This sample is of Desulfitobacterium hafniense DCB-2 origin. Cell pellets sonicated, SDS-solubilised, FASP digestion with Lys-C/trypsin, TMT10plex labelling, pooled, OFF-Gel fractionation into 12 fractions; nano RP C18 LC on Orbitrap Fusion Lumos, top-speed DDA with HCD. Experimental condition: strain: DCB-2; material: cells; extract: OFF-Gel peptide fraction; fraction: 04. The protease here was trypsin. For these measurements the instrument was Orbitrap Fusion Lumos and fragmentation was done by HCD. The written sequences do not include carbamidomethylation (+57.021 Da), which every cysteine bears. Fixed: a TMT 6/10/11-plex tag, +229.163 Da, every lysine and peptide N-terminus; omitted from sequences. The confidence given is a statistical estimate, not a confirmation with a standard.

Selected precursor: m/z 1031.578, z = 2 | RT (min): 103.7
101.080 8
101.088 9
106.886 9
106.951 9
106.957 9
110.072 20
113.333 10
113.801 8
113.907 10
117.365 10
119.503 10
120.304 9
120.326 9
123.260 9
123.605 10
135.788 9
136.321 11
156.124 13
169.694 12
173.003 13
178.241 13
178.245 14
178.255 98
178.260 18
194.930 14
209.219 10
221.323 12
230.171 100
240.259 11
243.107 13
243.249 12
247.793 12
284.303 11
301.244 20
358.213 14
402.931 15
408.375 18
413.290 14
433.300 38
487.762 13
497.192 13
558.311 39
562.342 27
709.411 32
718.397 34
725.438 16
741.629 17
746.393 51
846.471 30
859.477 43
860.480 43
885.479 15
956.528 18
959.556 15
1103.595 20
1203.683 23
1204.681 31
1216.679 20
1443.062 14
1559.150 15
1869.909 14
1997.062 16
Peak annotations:
- intact tag, 230.171
- b6, 746.393
- b7 isotope, 860.480
- b7, 859.477
- b4, 558.311
- y2, 433.300
- a6, 718.397
- y4, 709.411
- y8 isotope, 1204.681
- y5, 846.471
- y3, 562.342
- y8, 1203.683
- H immonium, 110.072
- b9, 1103.595
- a1, 301.244
- b10, 1216.679
- b8, 956.528
- y6, 959.556
- int. LPF, 358.213
Likeliest peptide: VGGDSTLPFLHFEGK
Confidence in the match: 99%
Modified residues: only the fixed ones; Matched intensity: 51%; Backbone bonds with an ion: 9 of 14; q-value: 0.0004; Protein match: CO dehydrogenase/acetyl-CoA synthase delta subunit, TIM barrel (Dhaf_2793, B8FX98); Position in protein: 35-49; Taxon: Desulfitobacterium hafniense; Stretches of unproven order: V1-D4, S5-T6, G14-K15